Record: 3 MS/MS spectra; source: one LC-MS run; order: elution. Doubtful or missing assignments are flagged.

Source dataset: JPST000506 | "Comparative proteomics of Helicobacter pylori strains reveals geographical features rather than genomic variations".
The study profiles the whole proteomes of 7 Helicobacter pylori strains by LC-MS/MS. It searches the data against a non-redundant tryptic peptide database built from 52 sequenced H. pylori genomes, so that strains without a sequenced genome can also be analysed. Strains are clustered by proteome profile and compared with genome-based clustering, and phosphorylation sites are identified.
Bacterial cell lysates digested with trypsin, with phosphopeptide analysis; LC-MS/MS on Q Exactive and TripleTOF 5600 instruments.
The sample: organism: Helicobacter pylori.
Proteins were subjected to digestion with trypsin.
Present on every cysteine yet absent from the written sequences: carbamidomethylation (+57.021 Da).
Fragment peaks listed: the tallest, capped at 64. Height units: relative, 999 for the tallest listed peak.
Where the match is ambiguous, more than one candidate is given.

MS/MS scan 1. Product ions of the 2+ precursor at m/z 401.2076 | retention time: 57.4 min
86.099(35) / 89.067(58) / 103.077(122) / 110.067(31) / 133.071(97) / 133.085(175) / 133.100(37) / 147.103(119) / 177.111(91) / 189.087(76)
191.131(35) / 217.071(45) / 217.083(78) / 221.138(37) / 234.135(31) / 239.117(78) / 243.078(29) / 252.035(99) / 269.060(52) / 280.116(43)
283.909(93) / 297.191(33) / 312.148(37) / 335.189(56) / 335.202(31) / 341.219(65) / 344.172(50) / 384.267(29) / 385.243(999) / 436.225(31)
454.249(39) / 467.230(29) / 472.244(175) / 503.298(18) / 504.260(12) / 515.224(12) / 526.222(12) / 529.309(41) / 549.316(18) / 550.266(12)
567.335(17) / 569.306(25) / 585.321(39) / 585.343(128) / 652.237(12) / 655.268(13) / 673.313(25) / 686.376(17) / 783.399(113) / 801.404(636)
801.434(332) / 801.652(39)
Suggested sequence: DTIHTSK 40%; or anything else 60%
Neutral mass: 800.401 Da
Fragment assignments: {"335.189": "y3 +TSK", "472.244": "y4 +H", "585.343": "y5 +I", "686.376": "y6 +T", "217.083": "b2 +DT", "467.230": "b4 +IH", "454.249": "y4-H2O", "567.335": "y5-H2O", "550.266": "b5-H2O", "189.087": "a2", "801.404": "prec", "86.099": "L/I immonium"}

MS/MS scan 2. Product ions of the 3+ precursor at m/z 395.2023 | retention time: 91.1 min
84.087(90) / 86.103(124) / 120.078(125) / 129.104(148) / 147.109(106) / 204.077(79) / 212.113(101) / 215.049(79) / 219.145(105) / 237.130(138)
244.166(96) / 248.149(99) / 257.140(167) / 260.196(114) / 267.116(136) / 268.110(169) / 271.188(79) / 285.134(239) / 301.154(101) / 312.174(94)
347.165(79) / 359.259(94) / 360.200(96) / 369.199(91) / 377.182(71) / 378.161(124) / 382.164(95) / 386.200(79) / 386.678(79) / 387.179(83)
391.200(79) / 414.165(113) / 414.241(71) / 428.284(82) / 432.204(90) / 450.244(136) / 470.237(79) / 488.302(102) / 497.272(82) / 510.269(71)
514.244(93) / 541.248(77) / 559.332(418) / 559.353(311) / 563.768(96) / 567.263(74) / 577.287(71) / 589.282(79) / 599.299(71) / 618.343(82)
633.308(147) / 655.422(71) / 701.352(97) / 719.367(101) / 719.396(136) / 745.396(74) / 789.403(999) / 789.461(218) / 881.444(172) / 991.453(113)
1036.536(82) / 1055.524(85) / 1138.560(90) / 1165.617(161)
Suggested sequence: no peptide assigned
Neutral mass: 1182.585 Da

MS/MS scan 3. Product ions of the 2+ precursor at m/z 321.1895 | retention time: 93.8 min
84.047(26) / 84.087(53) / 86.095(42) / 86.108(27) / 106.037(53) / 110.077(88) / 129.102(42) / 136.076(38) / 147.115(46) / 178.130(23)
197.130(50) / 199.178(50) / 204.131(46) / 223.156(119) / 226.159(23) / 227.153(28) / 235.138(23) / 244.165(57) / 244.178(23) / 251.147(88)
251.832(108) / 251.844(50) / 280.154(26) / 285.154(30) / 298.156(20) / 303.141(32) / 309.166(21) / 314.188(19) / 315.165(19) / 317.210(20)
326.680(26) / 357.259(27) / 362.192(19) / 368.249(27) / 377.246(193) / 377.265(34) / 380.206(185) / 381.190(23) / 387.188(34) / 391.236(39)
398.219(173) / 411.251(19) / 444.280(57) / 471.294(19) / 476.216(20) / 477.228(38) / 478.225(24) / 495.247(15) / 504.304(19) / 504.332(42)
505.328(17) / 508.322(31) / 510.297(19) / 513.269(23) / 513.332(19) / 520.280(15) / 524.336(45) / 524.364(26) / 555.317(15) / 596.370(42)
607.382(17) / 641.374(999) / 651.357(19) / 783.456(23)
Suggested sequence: no reliable match
Neutral mass: 640.364 Da